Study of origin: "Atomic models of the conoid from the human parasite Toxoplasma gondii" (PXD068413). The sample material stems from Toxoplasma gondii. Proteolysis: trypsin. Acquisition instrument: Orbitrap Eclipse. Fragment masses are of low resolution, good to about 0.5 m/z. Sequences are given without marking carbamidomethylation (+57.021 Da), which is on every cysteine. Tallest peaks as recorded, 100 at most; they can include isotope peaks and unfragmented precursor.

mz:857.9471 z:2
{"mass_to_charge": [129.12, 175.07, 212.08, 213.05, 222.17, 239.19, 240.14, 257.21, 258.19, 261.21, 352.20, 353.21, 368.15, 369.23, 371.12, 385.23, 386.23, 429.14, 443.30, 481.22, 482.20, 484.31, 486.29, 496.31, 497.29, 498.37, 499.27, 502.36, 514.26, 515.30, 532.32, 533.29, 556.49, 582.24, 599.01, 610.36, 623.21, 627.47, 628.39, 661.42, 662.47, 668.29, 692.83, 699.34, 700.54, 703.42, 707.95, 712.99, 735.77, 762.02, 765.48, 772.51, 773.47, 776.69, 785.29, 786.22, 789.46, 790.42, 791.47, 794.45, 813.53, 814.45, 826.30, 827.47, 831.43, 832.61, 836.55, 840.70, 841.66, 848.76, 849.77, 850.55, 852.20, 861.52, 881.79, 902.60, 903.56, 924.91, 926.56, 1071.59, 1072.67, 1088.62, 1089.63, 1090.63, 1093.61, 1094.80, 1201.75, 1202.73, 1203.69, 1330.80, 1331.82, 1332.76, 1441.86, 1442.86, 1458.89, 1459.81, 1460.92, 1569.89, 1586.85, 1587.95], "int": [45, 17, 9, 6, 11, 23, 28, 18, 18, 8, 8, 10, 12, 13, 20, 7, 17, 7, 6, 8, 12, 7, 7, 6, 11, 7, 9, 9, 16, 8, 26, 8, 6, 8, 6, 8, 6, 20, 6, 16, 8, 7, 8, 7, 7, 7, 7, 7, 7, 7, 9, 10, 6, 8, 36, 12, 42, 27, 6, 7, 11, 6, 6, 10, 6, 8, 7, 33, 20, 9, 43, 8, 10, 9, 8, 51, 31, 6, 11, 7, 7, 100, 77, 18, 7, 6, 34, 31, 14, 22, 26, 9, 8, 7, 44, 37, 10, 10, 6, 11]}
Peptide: KQQEIWLQETQQR (0.99)
Mods: none | Chemical formula: C74H119N23O24 | Calculated mass: 1713.8798 Da | Share of listed intensity explained: 53% | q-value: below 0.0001
Ions assigned: 1088.62 y8, 1089.63 y8 13C, 902.60 y7, 1458.89 y11, 789.46 y6, 1459.81 y11 13C, 1201.75 y9, 903.56 y7 13C, 1202.73 y9 13C, 240.14 b2-NH3, 790.42 y6 13C, 532.32 y4, 239.19 b2-H2O, 1330.80 y10, 627.47 b5, 257.21 b2, 661.42 y5, 514.26 b4, 368.15 b3-NH3, 813.53 b6, 926.56 b7, 497.29 b4-NH3, 1569.89 y12-NH3, 772.51 y6-NH3, 1441.86 y11-NH3, 662.47 y5 13C, 610.36 b5-NH3, 533.29 y4 13C, 385.23 b3, 1071.59 y8-NH3, 1442.86 y11-NH3 13C, 486.29 a4, 628.39 b5 13C, 1586.85 y12, 814.45 b6 13C, 496.31 b4-H2O, 773.47 y6-NH3 13C